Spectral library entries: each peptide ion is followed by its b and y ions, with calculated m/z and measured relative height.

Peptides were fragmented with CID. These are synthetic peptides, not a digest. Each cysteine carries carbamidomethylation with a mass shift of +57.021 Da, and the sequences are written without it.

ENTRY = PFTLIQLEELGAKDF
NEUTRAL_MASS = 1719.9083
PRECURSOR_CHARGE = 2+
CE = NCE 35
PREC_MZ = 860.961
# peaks
245.128[10] b(2)
281.113[20] y(2)
346.176[70] b(3)
409.208[90] y(3)
459.260[110] b(4)
480.245[30] y(4)
537.267[160] y(5)
572.344[130] b(5)
631.835[10] y(11)^2+
650.351[140] y(6)
688.377[50] y(12)^2+
700.403[110] b(6)
720.909[40] b(13)^2+
738.901[80] y(13)^2+
778.422[999] b(14)^2+
779.393[270] y(7)
812.435[20] y(14)^2+
813.487[150] b(7)
908.436[140] y(8)
942.529[100] b(8)
1021.520[150] y(9)
1071.572[130] b(9)
1149.579[220] y(10)
1184.656[160] b(10)
1241.678[60] b(11)
1262.663[150] y(11)
1312.715[220] b(12)
1375.747[60] y(12)
1440.810[30] b(13)
1476.794[90] y(13)

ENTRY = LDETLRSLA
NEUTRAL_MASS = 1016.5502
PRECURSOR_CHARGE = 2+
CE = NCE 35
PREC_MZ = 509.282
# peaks
203.139[10] y(2)
229.118[180] b(2)
290.171[30] y(3)
358.161[90] b(3)
364.701[10] b(6)^2+
395.227[40] y(7)^2+
408.217[60] b(7)^2+
446.272[190] y(4)
459.209[90] b(4)
464.759[999] b(8)^2+
559.356[140] y(5)
572.293[60] b(5)
660.404[170] y(6)
728.394[110] b(6)
789.446[270] y(7)
815.426[100] b(7)
904.473[40] y(8)
928.510[40] b(8)

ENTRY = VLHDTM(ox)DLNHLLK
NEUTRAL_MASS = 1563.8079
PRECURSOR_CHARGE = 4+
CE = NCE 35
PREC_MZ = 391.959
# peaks
130.602[20] y(2)^2+
147.113[20] y(1)
213.160[20] b(2)
233.126[30] b(4)^2+
255.674[20] y(4)^2+
260.197[50] y(2)
283.650[20] b(5)^2+
312.695[50] y(5)^2+
333.848[20] y(8)^3+
350.219[20] b(3)
357.168[40] b(6)^2+
367.530[260] y(9)^3+
369.237[130] y(6)^2+
373.281[60] y(3)
398.185[20] b(10)^3+
405.873[20] y(10)^3+
414.681[40] b(7)^2+
426.751[350] y(7)^2+
435.880[40] b(11)^3+
451.559[290] y(11)^3+
465.246[90] b(4)
471.223[10] b(8)^2+
473.575[20] b(12)^3+
489.254[999] y(12)^3+
500.268[80] y(8)^2+
510.340[20] y(4)
550.792[40] y(9)^2+
566.293[30] b(5)
596.774[50] b(10)^2+
608.306[60] y(10)^2+
624.383[30] y(5)
653.316[20] b(11)^2+
676.835[10] y(11)^2+

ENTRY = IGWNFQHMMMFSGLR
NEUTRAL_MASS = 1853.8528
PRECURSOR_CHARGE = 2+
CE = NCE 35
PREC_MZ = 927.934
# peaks
345.224[40] y(3)
357.192[20] b(3)
432.257[60] y(4)
471.235[60] b(4)
555.256[60] y(9)^2+
573.255[60] b(9)^2+
579.325[320] y(5)
618.303[140] b(5)
638.775[80] b(10)^2+
692.820[40] y(11)^2+
710.365[300] y(6)
712.309[200] b(11)^2+
746.362[220] b(6)
749.841[220] y(12)^2+
755.825[100] b(12)^2+
784.336[20] b(13)^2+
840.878[120] b(14)^2+
841.406[460] y(7)
842.881[360] y(13)^2+
871.392[320] y(14)^2+
883.421[759] b(7)
972.446[699] y(8)
1014.461[180] b(8)
1109.505[999] y(9)
1145.502[140] b(9)
1237.564[480] y(10)
1276.542[180] b(10)
1384.632[220] y(11)
1423.611[180] b(11)
1498.675[100] y(12)
1510.643[60] b(12)
1567.664[40] b(13)
1680.748[80] b(14)

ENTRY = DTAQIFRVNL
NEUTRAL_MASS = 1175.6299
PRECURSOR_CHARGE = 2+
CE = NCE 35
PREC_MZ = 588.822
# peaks
217.082[40] b(2)
246.145[230] y(2)
288.119[90] b(3)
345.213[170] y(3)
381.237[10] y(6)^2+
416.178[190] b(4)
416.719[120] b(7)^2+
445.266[110] y(7)^2+
466.253[100] b(8)^2+
480.785[150] y(8)^2+
501.314[529] y(4)
523.275[999] b(9)^2+
529.262[539] b(5)
531.309[60] y(9)^2+
648.383[849] y(5)
676.330[260] b(6)
761.467[390] y(6)
832.431[320] b(7)
889.525[150] y(7)
931.500[519] b(8)
960.562[50] y(8)
1045.542[40] b(9)

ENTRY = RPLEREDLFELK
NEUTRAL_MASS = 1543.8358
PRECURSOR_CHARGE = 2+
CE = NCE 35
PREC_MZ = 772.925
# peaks
254.161[20] b(2)
260.197[10] y(2)
448.733[90] b(7)^2+
496.288[40] b(4)
505.275[20] b(8)^2+
536.308[20] y(4)
578.809[40] b(9)^2+
643.330[300] b(10)^2+
649.392[180] y(5)
652.389[90] b(5)
694.875[20] y(11)^2+
699.872[290] b(11)^2+
764.419[999] y(6)
893.461[10] y(7)
896.458[120] b(7)
1049.563[40] y(8)
1291.689[30] y(10)
1388.742[50] y(11)

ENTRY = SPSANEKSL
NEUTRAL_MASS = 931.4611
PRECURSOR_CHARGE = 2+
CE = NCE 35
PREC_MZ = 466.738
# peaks
185.092[80] b(2)
219.134[50] y(2)
272.124[10] b(3)
343.161[30] b(4)
347.229[30] y(3)
357.674[20] b(7)^2+
374.695[70] y(7)^2+
401.190[80] b(8)^2+
423.222[170] y(8)^2+
457.204[999] b(5)
476.271[50] y(4)
586.247[40] b(6)
590.314[110] y(5)
661.352[60] y(6)
714.342[80] b(7)
748.384[150] y(7)
801.374[50] b(8)

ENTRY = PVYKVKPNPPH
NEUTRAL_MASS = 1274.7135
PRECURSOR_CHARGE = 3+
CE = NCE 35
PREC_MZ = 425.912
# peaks
156.077[110] y(1)
197.128[150] b(2)
253.130[30] y(2)
281.143[70] y(5)^2+
345.190[30] y(6)^2+
350.182[180] y(3)
358.229[50] b(6)^2+
360.192[30] b(3)
394.724[70] y(7)^2+
406.755[50] b(7)^2+
458.772[230] y(8)^2+
464.225[40] y(4)
488.287[30] b(4)
512.303[30] b(9)^2+
540.303[999] y(9)^2+
560.829[80] b(10)^2+
561.278[250] y(5)
587.355[30] b(5)
589.838[160] y(10)^2+
689.373[70] y(6)
715.450[20] b(6)
788.441[140] y(7)
926.546[10] b(8)

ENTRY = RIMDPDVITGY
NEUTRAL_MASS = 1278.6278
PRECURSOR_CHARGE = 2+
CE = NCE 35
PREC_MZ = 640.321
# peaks
182.081[40] y(1)
239.103[190] y(2)
340.150[490] y(3)
401.233[60] b(3)
414.208[30] b(7)^2+
453.234[300] y(4)
470.750[210] b(8)^2+
516.260[130] b(4)
521.273[659] b(9)^2+
549.784[100] b(10)^2+
552.303[20] y(5)
728.340[40] b(6)
764.383[100] y(7)
827.408[539] b(7)
879.409[50] y(8)
940.492[999] b(8)
1041.540[310] b(9)
1098.561[140] b(10)

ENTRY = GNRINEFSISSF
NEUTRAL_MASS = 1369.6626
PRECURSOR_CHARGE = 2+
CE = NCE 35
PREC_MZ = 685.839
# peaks
253.118[170] y(2)
328.173[60] b(3)
340.150[260] y(3)
441.257[110] b(4)
453.234[90] y(4)
459.725[30] b(8)^2+
516.267[110] b(9)^2+
540.266[190] y(5)
555.300[160] b(5)
559.783[120] b(10)^2+
603.299[400] b(11)^2+
657.328[80] y(11)^2+
816.377[60] y(7)
831.411[450] b(7)
918.443[250] b(8)
930.420[60] y(8)
1031.527[999] b(9)
1043.504[30] y(9)
1118.559[270] b(10)
1205.591[50] b(11)

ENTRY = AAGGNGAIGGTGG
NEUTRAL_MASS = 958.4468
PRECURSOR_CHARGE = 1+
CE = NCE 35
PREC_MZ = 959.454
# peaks
348.151[32] y(5)
428.189[32] b(6)
461.235[285] y(6)
499.226[127] b(7)
532.273[79] y(7)
589.294[190] y(8)
612.310[729] b(8)
669.331[143] b(9)
703.337[79] y(9)
726.353[174] b(10)
760.358[174] y(10)
817.380[999] y(11)
827.401[523] b(11)
884.422[380] b(12)
888.417[79] y(12)

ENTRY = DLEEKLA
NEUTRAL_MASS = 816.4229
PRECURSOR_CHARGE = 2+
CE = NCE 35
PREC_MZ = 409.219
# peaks
203.139[20] y(2)
229.118[410] b(2)
295.163[20] y(5)^2+
331.234[50] y(3)
351.705[50] y(6)^2+
358.161[110] b(3)
364.695[70] b(6)^2+
460.277[260] y(4)
487.203[60] b(4)
589.319[999] y(5)
615.298[60] b(5)
728.383[180] b(6)